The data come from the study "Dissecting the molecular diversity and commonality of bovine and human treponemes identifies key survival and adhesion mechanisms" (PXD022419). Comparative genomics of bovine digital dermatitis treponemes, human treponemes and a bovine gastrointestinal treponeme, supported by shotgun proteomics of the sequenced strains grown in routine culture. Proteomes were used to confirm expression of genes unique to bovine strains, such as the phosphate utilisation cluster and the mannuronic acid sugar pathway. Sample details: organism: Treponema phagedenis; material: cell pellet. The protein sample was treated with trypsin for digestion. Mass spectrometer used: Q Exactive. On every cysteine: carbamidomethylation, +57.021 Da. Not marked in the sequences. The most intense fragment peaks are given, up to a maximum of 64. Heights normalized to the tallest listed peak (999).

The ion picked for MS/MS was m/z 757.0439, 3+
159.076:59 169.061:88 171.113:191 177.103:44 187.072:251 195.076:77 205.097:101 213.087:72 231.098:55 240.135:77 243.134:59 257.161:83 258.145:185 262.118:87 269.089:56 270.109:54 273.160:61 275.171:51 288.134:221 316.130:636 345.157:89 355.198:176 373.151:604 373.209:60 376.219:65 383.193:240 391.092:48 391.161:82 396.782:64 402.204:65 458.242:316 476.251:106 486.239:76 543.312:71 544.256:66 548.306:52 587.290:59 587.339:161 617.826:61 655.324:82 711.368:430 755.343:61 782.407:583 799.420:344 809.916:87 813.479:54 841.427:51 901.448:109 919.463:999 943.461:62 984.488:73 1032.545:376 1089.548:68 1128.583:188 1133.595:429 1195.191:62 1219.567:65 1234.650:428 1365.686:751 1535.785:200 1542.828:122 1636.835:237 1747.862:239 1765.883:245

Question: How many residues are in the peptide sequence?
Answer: Residues: 21.

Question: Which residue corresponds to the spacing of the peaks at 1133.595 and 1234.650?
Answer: The step is 101.055; threonine (T) has residue mass 101.048 and matches it.

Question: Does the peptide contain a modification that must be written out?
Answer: No modification to report.

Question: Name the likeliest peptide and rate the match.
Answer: EGFGIETGLMTTIHAYTATQK
Assignment confidence: high, 99%

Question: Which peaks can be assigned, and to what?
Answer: 159.076 a2 | 169.061 b2-H2O | 171.113 int. GI | 177.103 int. GF-CO | 187.072 b2 | 205.097 int. GF | 213.087 int. ET-H2O | 231.098 int. ET | 243.134 int. IE | 257.161 y2-H2O | 258.145 y2-NH3 | 262.118 int. GFG | 275.171 y2 | 316.130 b3-H2O | 373.151 b4-H2O | 376.219 y3 | 383.193 y7-NH3++ | 391.161 b4 | 486.239 b5-H2O | 548.306 y5 | 617.826 y11++ | 711.368 y6 | 782.407 y7 | 809.916 y15-H2O++ | 901.448 y8-H2O | 919.463 y8 | 1032.545 y9 | 1133.595 y10 | 1219.567 b12-H2O | 1234.650 y11 | 1365.686 y12 | 1535.785 y14 | 1636.835 y15 | 1747.862 y16-H2O | 1765.883 y16